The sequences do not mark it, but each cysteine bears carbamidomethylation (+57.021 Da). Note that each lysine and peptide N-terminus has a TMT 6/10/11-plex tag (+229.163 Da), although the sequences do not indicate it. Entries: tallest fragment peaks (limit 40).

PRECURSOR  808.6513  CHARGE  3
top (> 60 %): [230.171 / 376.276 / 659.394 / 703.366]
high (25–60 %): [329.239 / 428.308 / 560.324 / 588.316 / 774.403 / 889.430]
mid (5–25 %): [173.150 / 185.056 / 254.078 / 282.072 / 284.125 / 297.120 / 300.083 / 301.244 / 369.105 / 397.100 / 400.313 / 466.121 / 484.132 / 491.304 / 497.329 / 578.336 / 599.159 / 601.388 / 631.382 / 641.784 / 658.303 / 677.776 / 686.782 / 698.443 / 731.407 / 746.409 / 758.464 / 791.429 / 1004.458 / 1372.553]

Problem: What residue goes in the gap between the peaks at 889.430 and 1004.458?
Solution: The spacing comes out at 115.028. That corresponds to aspartate (D), residue mass 115.027.

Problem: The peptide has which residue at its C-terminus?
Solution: Lysine (K)

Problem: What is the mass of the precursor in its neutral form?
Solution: 2422.932 Da, i.e. (m/z − 1.00728) × 3.

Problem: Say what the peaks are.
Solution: 376.28 = y1 +K, 491.30 = y2 +D, 658.30 = y3 +S[+79.9663], 329.24 = b1 +V, 428.31 = b2 +V, 703.37 = b4 +CD, 774.40 = b5 +A, 889.43 = b6 +D, 1004.46 = b7 +D, 659.39 = y4-H3PO4, 758.46 = y5-H3PO4, 301.24 = a1, 400.31 = a2, 746.41 = a5, 230.17 = whole tag

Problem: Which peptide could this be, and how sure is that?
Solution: VVCDADDS[+79.9663]DS[+79.9663]DVVS[+79.9663]DK
Confidence in the match: 0.99

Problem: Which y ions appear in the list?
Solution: y1, y2 and y3.

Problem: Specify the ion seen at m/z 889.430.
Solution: m/z 889.430 is identified as b6, representing the first 6 residues (VVCDAD), charge 1+.

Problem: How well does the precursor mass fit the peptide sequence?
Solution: Error in ppm: +1.0 (calculated m/z 808.6505).

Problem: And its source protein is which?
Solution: Protein IWS1 homolog (Iws1, Q8C1D8), residues 359 to 374.